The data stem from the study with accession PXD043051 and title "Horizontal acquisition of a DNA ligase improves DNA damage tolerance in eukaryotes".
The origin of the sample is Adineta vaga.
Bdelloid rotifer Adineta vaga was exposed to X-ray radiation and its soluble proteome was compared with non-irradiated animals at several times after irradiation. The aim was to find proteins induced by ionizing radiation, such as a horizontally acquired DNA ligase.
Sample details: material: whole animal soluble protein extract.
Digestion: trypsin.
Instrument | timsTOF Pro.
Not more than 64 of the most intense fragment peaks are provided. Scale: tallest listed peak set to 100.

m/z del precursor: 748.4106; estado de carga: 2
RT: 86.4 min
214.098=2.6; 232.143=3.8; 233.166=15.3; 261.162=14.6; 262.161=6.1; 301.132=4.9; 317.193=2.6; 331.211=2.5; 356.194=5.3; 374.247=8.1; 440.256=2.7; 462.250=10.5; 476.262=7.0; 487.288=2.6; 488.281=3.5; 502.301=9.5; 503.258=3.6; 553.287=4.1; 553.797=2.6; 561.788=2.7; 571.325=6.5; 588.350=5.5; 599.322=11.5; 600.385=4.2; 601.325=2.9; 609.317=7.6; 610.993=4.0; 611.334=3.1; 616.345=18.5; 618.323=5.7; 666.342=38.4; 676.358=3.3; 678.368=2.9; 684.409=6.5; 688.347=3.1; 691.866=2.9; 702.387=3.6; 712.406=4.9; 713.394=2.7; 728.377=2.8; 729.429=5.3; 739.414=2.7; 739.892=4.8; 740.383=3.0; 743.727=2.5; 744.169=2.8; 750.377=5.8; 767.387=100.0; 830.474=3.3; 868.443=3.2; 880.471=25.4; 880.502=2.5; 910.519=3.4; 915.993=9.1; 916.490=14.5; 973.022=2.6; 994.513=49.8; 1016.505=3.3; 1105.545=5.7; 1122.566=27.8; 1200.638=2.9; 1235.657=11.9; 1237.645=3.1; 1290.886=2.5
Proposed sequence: LFLQNITGFMVGR (99%)
PTMs: none
Calculated mass: 1494.8017 Da
Precursor mass error: +3.3 ppm
Backbone bonds with an ion: 11 of 12
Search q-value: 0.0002
Cleavage: one end was not made by the enzyme
Peak assignments: y7 767.387, y9 994.513, y6 666.342, y10 1122.566, y8 880.471, b5 616.345, a2 233.166, b2 261.162, y11 1235.657, b5-NH3 599.322, y4 462.250, b4 502.301, b3 374.247, y5 609.317, y10-NH3 1105.545, y11++ 618.323, a5 588.350, internal LQN 356.194, b6 729.429, b6-NH3 712.406, precursor-NH3++ 739.892, y2 232.143, internal FLQN 503.258, b7 830.474, y12++ 691.866, precursor-H2O++ 739.414, y10++ 561.788, y3 331.211